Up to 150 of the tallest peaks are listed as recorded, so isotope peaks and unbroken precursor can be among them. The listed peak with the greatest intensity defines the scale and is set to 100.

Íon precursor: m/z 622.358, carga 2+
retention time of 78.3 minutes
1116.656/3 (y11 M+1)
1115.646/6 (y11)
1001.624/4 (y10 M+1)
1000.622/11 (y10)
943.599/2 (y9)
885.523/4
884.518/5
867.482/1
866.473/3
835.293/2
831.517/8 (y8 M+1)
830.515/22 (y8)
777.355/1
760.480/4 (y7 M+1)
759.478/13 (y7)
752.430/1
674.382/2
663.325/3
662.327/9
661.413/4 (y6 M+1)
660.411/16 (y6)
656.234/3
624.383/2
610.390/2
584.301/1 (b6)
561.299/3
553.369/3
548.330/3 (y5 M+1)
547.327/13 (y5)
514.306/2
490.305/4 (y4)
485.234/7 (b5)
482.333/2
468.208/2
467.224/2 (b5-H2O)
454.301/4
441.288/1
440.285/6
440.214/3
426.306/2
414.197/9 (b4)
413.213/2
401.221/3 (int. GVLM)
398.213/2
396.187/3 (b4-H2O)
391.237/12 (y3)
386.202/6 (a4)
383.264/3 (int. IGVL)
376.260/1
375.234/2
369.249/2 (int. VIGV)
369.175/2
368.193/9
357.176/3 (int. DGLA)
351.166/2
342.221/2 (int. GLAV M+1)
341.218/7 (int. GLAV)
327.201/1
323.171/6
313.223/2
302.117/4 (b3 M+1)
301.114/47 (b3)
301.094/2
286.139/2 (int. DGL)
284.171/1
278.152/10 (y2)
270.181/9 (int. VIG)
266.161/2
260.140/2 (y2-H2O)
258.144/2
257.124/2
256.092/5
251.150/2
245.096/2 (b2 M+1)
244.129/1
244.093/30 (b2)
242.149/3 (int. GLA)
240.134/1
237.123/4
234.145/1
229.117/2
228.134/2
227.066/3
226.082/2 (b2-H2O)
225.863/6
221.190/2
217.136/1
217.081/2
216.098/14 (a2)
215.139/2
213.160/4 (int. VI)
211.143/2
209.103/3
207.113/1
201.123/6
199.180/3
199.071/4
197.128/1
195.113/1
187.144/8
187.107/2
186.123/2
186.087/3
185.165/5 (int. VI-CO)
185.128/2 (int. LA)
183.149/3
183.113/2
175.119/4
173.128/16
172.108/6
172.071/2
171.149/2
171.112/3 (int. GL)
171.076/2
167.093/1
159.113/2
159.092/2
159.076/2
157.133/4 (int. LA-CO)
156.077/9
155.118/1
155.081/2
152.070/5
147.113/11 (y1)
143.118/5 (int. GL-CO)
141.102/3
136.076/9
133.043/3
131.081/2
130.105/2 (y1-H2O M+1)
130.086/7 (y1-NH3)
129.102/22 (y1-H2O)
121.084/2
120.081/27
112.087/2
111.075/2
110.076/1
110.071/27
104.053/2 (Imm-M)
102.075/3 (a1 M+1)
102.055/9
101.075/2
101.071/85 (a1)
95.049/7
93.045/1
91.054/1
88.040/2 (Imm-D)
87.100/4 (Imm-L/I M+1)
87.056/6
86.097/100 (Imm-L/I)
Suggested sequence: [Carbamidomethyl]-ADGLAVIGVLMK [moderate]
Precursor neutral mass: 1242.701 Da

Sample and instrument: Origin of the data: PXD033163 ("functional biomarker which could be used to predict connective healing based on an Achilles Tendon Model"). The sample analysed here came from Homo sapiens. Pulverized tendon solubilized in urea/NaCl/ProteaseMAX with bead disruption, reduced, alkylated, trypsin digested overnight, C18 cleanup; C18 EASY-spray nanoLC on Ultimate 3000 with Q Exactive HF, data-dependent HCD; label-free quantification. Recorded for this sample: material: Achilles tendon biopsy; clinical group: acute Achilles tendon rupture; method: C18 nanoLC, Q Exactive HF, data-dependent HCD. Protein digestion was performed with trypsin. Precursors were fragmented using HCD.